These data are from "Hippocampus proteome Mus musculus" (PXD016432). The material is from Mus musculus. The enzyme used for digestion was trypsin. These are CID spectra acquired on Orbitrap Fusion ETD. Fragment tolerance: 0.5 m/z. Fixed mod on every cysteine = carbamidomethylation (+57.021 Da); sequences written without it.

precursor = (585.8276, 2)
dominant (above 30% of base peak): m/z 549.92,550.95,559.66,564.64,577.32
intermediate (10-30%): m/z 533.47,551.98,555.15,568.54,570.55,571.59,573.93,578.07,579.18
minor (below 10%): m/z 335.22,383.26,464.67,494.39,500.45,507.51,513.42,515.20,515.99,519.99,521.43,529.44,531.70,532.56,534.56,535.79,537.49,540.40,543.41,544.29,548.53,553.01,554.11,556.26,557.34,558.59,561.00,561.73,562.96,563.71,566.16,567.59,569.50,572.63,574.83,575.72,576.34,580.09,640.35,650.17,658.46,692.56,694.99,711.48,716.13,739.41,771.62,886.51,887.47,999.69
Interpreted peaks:
* 335.22 = y3+
* 383.26 = b3-NH3+
* 513.42 = b4+
* 640.35 = y6-H2O+
* 658.46 = y6+
* 886.51 = y8+
* 887.47 = y8+ iso1
* 999.69 = y9+
Sequence: K(+43.01)IDLSHVTSK
Est. probability: 0.25
Other candidates: (+43.01)-KIDLSHVTSK 0.15; another sequence or form 0.60
Same sequence; the site is what is uncertain.